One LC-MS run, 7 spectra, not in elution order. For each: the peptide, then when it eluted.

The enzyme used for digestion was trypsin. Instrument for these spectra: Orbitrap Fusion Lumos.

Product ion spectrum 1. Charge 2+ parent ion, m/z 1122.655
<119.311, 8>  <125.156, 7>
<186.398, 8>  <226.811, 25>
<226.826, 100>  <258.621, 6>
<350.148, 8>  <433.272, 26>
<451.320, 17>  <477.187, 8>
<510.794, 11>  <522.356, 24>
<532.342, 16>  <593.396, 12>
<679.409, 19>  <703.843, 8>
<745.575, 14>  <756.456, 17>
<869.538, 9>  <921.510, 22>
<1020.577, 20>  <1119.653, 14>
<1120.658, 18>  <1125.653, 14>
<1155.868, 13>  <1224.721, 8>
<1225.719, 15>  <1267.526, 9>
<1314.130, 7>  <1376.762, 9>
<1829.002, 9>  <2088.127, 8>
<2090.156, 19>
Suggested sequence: [+304.2071]-QVFGGQVVGQALYAAK[+304.2071] 0.99
Matched peaks:
<119.311, 8>[?]  <125.156, 7>[?]
<186.398, 8>[?]  <226.811, 25>[?]
<226.826, 100>[?]  <258.621, 6>[?]
<350.148, 8>[?]  <433.272, 26>[b1]
<451.320, 17>[y1]  <477.187, 8>[?]
<510.794, 11>[?]  <522.356, 24>[y2]
<532.342, 16>[b2]  <593.396, 12>[y3]
<679.409, 19>[b3]  <703.843, 8>[?]
<745.575, 14>[?]  <756.456, 17>[y4]
<869.538, 9>[y5]  <921.510, 22>[b6]
<1020.577, 20>[b7]  <1119.653, 14>[b8]
<1120.658, 18>[b8 13C]  <1125.653, 14>[y8]
<1155.868, 13>[?]  <1224.721, 8>[y9]
<1225.719, 15>[?]  <1267.526, 9>[?]
<1314.130, 7>[?]  <1376.762, 9>[?]
<1829.002, 9>[?]  <2088.127, 8>[?]
<2090.156, 19>[?]
RT (min): 79.8

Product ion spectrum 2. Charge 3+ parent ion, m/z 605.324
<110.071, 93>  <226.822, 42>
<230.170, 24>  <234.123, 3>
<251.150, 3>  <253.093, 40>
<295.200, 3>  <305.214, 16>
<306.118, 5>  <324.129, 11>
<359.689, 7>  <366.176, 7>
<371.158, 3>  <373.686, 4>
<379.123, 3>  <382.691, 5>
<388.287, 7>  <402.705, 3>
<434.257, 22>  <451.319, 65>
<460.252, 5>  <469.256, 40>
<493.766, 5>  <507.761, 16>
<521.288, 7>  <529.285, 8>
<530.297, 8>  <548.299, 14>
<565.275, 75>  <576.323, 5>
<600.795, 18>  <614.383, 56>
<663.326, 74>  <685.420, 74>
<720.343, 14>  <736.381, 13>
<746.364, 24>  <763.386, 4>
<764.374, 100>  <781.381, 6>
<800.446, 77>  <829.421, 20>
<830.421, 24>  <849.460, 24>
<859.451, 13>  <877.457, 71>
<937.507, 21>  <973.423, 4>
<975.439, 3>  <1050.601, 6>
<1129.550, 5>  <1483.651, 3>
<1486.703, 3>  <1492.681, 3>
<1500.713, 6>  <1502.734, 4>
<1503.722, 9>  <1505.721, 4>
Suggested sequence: [+304.2071]-ENDTLHDAYK[+304.2071] 0.99
Matched peaks:
<110.071, 93>[imm. H]  <226.822, 42>[?]
<230.170, 24>[?]  <234.123, 3>[?]
<251.150, 3>[int LH]  <253.093, 40>[int HD]
<295.200, 3>[?]  <305.214, 16>[cleaved tag]
<306.118, 5>[?]  <324.129, 11>[int HDA]
<359.689, 7>[?]  <366.176, 7>[int LHD]
<371.158, 3>[?]  <373.686, 4>[?]
<379.123, 3>[?]  <382.691, 5>[?]
<388.287, 7>[?]  <402.705, 3>[?]
<434.257, 22>[b1]  <451.319, 65>[y1]
<460.252, 5>[y5-H2O++]  <469.256, 40>[y5++]
<493.766, 5>[?]  <507.761, 16>[b6++]
<521.288, 7>[?]  <529.285, 8>[?]
<530.297, 8>[?]  <548.299, 14>[b2]
<565.275, 75>[b7++]  <576.323, 5>[y7++]
<600.795, 18>[b8++]  <614.383, 56>[y2]
<663.326, 74>[b3]  <685.420, 74>[y3]
<720.343, 14>[?]  <736.381, 13>[a4]
<746.364, 24>[b4-H2O]  <763.386, 4>[?]
<764.374, 100>[b4]  <781.381, 6>[?]
<800.446, 77>[y4]  <829.421, 20>[?]
<830.421, 24>[?]  <849.460, 24>[a5]
<859.451, 13>[b5-H2O]  <877.457, 71>[b5]
<937.507, 21>[y5]  <973.423, 4>[?]
<975.439, 3>[?]  <1050.601, 6>[?]
<1129.550, 5>[b7]  <1483.651, 3>[?]
<1486.703, 3>[?]  <1492.681, 3>[?]
<1500.713, 6>[?]  <1502.734, 4>[?]
<1503.722, 9>[?]  <1505.721, 4>[?]
RT (min): 44.0

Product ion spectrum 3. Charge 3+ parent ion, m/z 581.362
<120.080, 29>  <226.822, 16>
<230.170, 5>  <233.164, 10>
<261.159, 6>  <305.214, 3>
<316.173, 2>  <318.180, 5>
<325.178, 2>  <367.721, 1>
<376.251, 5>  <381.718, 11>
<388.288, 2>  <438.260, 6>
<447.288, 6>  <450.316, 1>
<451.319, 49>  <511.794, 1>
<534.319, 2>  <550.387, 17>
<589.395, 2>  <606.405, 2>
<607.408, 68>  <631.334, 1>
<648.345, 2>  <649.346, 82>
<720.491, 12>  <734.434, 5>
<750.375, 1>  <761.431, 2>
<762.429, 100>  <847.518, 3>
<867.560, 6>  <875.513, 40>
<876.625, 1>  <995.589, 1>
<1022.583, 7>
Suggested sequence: [+304.2071]-AASDLIFLGVK[+304.2071] 0.99
Matched peaks:
<120.080, 29>[imm. F]  <226.822, 16>[?]
<230.170, 5>[?]  <233.164, 10>[int IF-CO]
<261.159, 6>[int IF]  <305.214, 3>[cleaved tag]
<316.173, 2>[?]  <318.180, 5>[int FLG]
<325.178, 2>[?]  <367.721, 1>[?]
<376.251, 5>[b1]  <381.718, 11>[?]
<388.288, 2>[?]  <438.260, 6>[?]
<447.288, 6>[b2]  <450.316, 1>[?]
<451.319, 49>[y1]  <511.794, 1>[?]
<534.319, 2>[b3]  <550.387, 17>[y2]
<589.395, 2>[y3-H2O]  <606.405, 2>[?]
<607.408, 68>[y3]  <631.334, 1>[b4-H2O]
<648.345, 2>[?]  <649.346, 82>[b4]
<720.491, 12>[y4]  <734.434, 5>[a5]
<750.375, 1>[?]  <761.431, 2>[?]
<762.429, 100>[b5]  <847.518, 3>[a6]
<867.560, 6>[y5]  <875.513, 40>[b6]
<876.625, 1>[?]  <995.589, 1>[?]
<1022.583, 7>[b7]
RT (min): 86.4

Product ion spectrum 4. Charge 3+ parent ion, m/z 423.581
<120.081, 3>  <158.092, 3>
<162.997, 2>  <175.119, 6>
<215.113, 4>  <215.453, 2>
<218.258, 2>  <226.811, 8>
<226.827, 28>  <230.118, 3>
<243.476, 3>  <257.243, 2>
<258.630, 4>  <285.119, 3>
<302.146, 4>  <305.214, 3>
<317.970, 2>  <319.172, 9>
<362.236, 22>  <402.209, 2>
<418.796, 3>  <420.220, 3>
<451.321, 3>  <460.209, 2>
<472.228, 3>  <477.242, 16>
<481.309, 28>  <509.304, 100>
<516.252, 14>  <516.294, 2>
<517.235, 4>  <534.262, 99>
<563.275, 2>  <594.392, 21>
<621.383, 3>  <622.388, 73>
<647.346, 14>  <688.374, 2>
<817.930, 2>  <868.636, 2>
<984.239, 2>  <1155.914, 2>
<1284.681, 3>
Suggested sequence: [+304.2071]-GFLIGGTSGR 0.99
Matched peaks:
<120.081, 3>[imm. F]  <158.092, 3>[y1-NH3]
<162.997, 2>[?]  <175.119, 6>[y1]
<215.113, 4>[y2-NH3]  <215.453, 2>[?]
<218.258, 2>[?]  <226.811, 8>[?]
<226.827, 28>[?]  <230.118, 3>[y5-H2O++]
<243.476, 3>[?]  <257.243, 2>[?]
<258.630, 4>[y6-H2O++]  <285.119, 3>[?]
<302.146, 4>[y3-NH3]  <305.214, 3>[cleaved tag]
<317.970, 2>[?]  <319.172, 9>[y3]
<362.236, 22>[b1]  <402.209, 2>[y4-H2O]
<418.796, 3>[?]  <420.220, 3>[y4]
<451.321, 3>[?]  <460.209, 2>[?]
<472.228, 3>[?]  <477.242, 16>[y5]
<481.309, 28>[a2]  <509.304, 100>[b2]
<516.252, 14>[y6-H2O]  <516.294, 2>[?]
<517.235, 4>[y6-NH3]  <534.262, 99>[y6]
<563.275, 2>[?]  <594.392, 21>[a3]
<621.383, 3>[?]  <622.388, 73>[b3]
<647.346, 14>[y7]  <688.374, 2>[?]
<817.930, 2>[?]  <868.636, 2>[?]
<984.239, 2>[?]  <1155.914, 2>[?]
<1284.681, 3>[?]
RT (min): 62.7

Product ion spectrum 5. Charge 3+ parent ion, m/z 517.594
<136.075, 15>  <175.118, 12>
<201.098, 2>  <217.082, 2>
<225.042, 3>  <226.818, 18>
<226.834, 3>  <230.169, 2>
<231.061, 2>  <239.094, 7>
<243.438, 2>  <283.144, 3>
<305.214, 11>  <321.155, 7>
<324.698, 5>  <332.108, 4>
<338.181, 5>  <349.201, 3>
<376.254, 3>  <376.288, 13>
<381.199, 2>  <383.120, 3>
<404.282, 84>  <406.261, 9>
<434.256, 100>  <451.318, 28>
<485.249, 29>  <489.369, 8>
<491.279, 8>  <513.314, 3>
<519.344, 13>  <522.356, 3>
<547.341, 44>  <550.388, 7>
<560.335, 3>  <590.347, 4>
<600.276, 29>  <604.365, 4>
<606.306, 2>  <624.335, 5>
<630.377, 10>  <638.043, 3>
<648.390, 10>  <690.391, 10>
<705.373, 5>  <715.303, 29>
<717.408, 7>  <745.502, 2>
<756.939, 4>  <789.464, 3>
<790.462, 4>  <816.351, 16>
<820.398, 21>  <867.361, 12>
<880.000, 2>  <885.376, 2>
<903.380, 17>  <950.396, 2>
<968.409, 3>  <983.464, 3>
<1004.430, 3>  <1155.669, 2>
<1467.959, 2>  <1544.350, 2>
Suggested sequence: [+304.2071]-EITSTDDFYR 0.99
Matched peaks:
<136.075, 15>[imm. Y]  <175.118, 12>[y1]
<201.098, 2>[?]  <217.082, 2>[int TD]
<225.042, 3>[?]  <226.818, 18>[?]
<226.834, 3>[?]  <230.169, 2>[?]
<231.061, 2>[int DD]  <239.094, 7>[?]
<243.438, 2>[?]  <283.144, 3>[?]
<305.214, 11>[cleaved tag]  <321.155, 7>[y2-NH3]
<324.698, 5>[?]  <332.108, 4>[int TDD]
<338.181, 5>[y2]  <349.201, 3>[?]
<376.254, 3>[?]  <376.288, 13>[?]
<381.199, 2>[?]  <383.120, 3>[?]
<404.282, 84>[?]  <406.261, 9>[a1]
<434.256, 100>[b1]  <451.318, 28>[?]
<485.249, 29>[y3]  <489.369, 8>[?]
<491.279, 8>[?]  <513.314, 3>[?]
<519.344, 13>[a2]  <522.356, 3>[?]
<547.341, 44>[b2]  <550.388, 7>[?]
<560.335, 3>[?]  <590.347, 4>[?]
<600.276, 29>[y4]  <604.365, 4>[?]
<606.306, 2>[?]  <624.335, 5>[?]
<630.377, 10>[b3-H2O]  <638.043, 3>[?]
<648.390, 10>[b3]  <690.391, 10>[?]
<705.373, 5>[?]  <715.303, 29>[y5]
<717.408, 7>[b4-H2O]  <745.502, 2>[?]
<756.939, 4>[?]  <789.464, 3>[?]
<790.462, 4>[?]  <816.351, 16>[y6]
<820.398, 21>[?]  <867.361, 12>[?]
<880.000, 2>[?]  <885.376, 2>[y7-H2O]
<903.380, 17>[y7]  <950.396, 2>[?]
<968.409, 3>[?]  <983.464, 3>[?]
<1004.430, 3>[y8]  <1155.669, 2>[?]
<1467.959, 2>[?]  <1544.350, 2>[?]
RT (min): 56.5

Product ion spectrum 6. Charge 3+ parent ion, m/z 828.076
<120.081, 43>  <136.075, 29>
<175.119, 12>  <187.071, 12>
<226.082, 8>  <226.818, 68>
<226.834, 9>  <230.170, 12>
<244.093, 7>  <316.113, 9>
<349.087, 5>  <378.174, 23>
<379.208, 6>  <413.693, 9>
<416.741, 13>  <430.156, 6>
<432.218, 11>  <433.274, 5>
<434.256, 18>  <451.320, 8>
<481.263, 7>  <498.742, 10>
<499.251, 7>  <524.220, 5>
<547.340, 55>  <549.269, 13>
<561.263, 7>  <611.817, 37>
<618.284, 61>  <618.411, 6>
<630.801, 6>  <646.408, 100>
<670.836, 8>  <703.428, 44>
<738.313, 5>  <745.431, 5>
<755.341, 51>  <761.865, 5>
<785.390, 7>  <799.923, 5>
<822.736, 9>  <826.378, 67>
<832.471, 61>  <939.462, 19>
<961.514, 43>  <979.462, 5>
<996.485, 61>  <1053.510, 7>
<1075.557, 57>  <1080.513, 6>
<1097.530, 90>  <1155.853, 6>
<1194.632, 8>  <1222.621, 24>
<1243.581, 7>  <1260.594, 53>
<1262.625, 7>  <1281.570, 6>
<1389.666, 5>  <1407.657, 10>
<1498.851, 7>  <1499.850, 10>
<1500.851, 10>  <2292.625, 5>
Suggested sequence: [+304.2071]-ELVGEENFYTGIAHGEQER 0.99
Matched peaks:
<120.081, 43>[imm. F]  <136.075, 29>[imm. Y]
<175.119, 12>[y1]  <187.071, 12>[int GE]
<226.082, 8>[int EN-H2O]  <226.818, 68>[?]
<226.834, 9>[?]  <230.170, 12>[?]
<244.093, 7>[int EN]  <316.113, 9>[int GEE]
<349.087, 5>[?]  <378.174, 23>[y6++]
<379.208, 6>[int GIAH]  <413.693, 9>[y7++]
<416.741, 13>[?]  <430.156, 6>[int GEEN]
<432.218, 11>[y3]  <433.274, 5>[?]
<434.256, 18>[b1]  <451.320, 8>[?]
<481.263, 7>[?]  <498.742, 10>[y9++]
<499.251, 7>[?]  <524.220, 5>[?]
<547.340, 55>[b2]  <549.269, 13>[y10++]
<561.263, 7>[y4]  <611.817, 37>[?]
<618.284, 61>[y5]  <618.411, 6>[a3]
<630.801, 6>[y11++]  <646.408, 100>[b3]
<670.836, 8>[?]  <703.428, 44>[b4]
<738.313, 5>[y6-NH3]  <745.431, 5>[?]
<755.341, 51>[y6]  <761.865, 5>[?]
<785.390, 7>[?]  <799.923, 5>[?]
<822.736, 9>[?]  <826.378, 67>[y7]
<832.471, 61>[b5]  <939.462, 19>[y8]
<961.514, 43>[b6]  <979.462, 5>[y9-NH3]
<996.485, 61>[y9]  <1053.510, 7>[?]
<1075.557, 57>[b7]  <1080.513, 6>[y10-NH3]
<1097.530, 90>[y10]  <1155.853, 6>[?]
<1194.632, 8>[a8]  <1222.621, 24>[b8]
<1243.581, 7>[?]  <1260.594, 53>[y11]
<1262.625, 7>[?]  <1281.570, 6>[?]
<1389.666, 5>[?]  <1407.657, 10>[y12]
<1498.851, 7>[?]  <1499.850, 10>[?]
<1500.851, 10>[?]  <2292.625, 5>[?]
RT (min): 66.2

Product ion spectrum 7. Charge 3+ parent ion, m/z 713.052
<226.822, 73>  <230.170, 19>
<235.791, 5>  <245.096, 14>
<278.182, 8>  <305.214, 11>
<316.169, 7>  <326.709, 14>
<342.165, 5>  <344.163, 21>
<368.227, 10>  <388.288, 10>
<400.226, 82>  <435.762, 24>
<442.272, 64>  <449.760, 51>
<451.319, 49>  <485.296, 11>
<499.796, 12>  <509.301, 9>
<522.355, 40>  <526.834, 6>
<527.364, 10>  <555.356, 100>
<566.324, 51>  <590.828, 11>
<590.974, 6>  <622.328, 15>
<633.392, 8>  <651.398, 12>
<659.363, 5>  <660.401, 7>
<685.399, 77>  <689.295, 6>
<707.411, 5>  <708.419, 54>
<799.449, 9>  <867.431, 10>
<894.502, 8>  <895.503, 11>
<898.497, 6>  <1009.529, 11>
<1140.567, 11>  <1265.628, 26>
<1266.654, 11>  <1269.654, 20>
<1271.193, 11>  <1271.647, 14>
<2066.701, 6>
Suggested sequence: [+304.2071]-HIPM[+15.9949]VVMDWGEAK[+304.2071] 0.99
Matched peaks:
<226.822, 73>[?]  <230.170, 19>[?]
<235.791, 5>[?]  <245.096, 14>[int PM[+15.9949]]
<278.182, 8>[b2++]  <305.214, 11>[cleaved tag]
<316.169, 7>[?]  <326.709, 14>[b3++]
<342.165, 5>[?]  <344.163, 21>[int PM[+15.9949]V]
<368.227, 10>[?]  <388.288, 10>[?]
<400.226, 82>[b4++]  <435.762, 24>[?]
<442.272, 64>[b1]  <449.760, 51>[b5++]
<451.319, 49>[y1]  <485.296, 11>[?]
<499.796, 12>[?]  <509.301, 9>[?]
<522.355, 40>[y2]  <526.834, 6>[?]
<527.364, 10>[a2]  <555.356, 100>[b2]
<566.324, 51>[?]  <590.828, 11>[?]
<590.974, 6>[?]  <622.328, 15>[b8++]
<633.392, 8>[y3-H2O]  <651.398, 12>[y3]
<659.363, 5>[?]  <660.401, 7>[?]
<685.399, 77>[?]  <689.295, 6>[int PM[+15.9949]VVMD]
<707.411, 5>[?]  <708.419, 54>[y4]
<799.449, 9>[b4]  <867.431, 10>[?]
<894.502, 8>[y5]  <895.503, 11>[?]
<898.497, 6>[?]  <1009.529, 11>[y6]
<1140.567, 11>[y7]  <1265.628, 26>[?]
<1266.654, 11>[?]  <1269.654, 20>[?]
<1271.193, 11>[?]  <1271.647, 14>[?]
<2066.701, 6>[?]
RT (min): 75.5